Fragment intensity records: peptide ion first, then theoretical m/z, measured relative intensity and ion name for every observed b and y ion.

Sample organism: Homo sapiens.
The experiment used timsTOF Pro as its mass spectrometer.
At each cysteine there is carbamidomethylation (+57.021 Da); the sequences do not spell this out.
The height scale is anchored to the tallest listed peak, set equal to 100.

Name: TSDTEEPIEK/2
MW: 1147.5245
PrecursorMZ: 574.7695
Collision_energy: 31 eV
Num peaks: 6
276.155 83 y2
486.292 92 y4
615.335 70 y5
744.377 78 y6
845.425 100 y7
960.452 54 y8

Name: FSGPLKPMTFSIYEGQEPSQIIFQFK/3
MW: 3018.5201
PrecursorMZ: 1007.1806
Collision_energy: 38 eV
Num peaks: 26
554.313 100 y9²⁺
569.308 50 y4
630.361 53 b6
682.392 66 y5
682.864 47 y11²⁺
735.378 67 b13²⁺
775.896 8 y13²⁺
795.476 64 y6
799.900 53 b14²⁺
828.411 58 b15²⁺
858.454 20 b8
892.440 60 b16²⁺
923.535 47 y7
956.961 53 b17²⁺
957.486 50 y16²⁺
1005.487 59 b18²⁺
1010.567 43 y8
1107.620 95 y9
1169.575 55 b21²⁺
1193.602 27 b11
1195.590 19 y20²⁺
1236.662 71 y10
1306.686 61 b12
1364.721 62 y11
1421.742 71 y12
1550.785 78 y13

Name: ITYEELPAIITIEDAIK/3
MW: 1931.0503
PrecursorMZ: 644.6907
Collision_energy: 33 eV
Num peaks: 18
378.202 37 b3
446.261 31 y4
451.763 100 y8²⁺
507.245 60 b4
575.304 54 y5
592.350 87 y11²⁺
636.288 91 b5
688.388 52 y6
749.372 45 b6
789.435 63 y7
846.424 56 b7
859.467 33 y15²⁺
902.519 31 y8
917.461 31 b8
1015.603 23 y9
1030.546 38 b9
1143.630 44 b10
1183.693 38 y11

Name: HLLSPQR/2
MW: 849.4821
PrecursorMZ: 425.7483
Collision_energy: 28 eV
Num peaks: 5
451.266 34 b4
487.262 100 y4
600.346 22 y5
676.378 33 b6
713.430 30 y6

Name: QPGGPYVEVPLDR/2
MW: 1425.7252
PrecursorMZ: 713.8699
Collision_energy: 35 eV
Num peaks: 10
290.146 56 y2
500.283 69 y4
599.351 72 y5
600.278 49 b6
728.394 87 y6
827.462 100 y7
990.525 54 y8
1087.578 62 y9
1144.600 16 y10
1201.621 61 y11

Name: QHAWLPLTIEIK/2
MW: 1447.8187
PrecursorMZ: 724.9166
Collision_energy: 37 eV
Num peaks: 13
260.197 26 y2
266.125 100 b2
337.162 89 b3
502.324 71 y4
603.371 7 y5
636.325 15 b5
813.508 96 y7
846.462 42 b7
926.592 86 y8
947.510 30 b8
1112.671 49 y9
1183.708 33 y10
1189.636 5 b10

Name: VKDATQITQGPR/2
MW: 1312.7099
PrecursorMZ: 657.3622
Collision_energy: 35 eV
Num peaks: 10
414.235 23 b4
515.282 100 b5
558.299 59 y5
643.341 30 b6
671.383 45 y6
799.442 72 y7
900.490 53 y8
971.527 57 y9
985.531 28 b9
1086.554 42 y10

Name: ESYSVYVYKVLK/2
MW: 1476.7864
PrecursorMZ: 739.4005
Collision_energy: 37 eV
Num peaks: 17
260.197 100 y2
359.265 33 y3
380.145 96 b3
467.177 37 b4
487.360 65 y4
566.246 20 b5
650.424 62 y5
729.309 40 b6
749.492 48 y6
912.555 60 y7
991.441 75 b8
1011.624 57 y8
1098.656 43 y9
1218.604 22 b10
1261.719 65 y10
1331.688 35 b11
1348.751 11 y11

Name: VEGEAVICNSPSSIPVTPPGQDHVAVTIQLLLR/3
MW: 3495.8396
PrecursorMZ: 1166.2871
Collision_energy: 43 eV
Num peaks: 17
486.219 42 b5
585.288 58 b6
698.372 44 b7
830.481 33 y15²⁺
856.561 33 y7
858.403 36 b8
879.007 99 y16²⁺
929.531 72 y17²⁺
1026.667 52 y9
1027.591 34 y19²⁺
1059.478 19 b10
1084.134 55 y20²⁺
1125.735 42 y10
1186.563 100 b23²⁺
1219.692 66 y23²⁺
1443.678 39 b14
1506.321 46 y28²⁺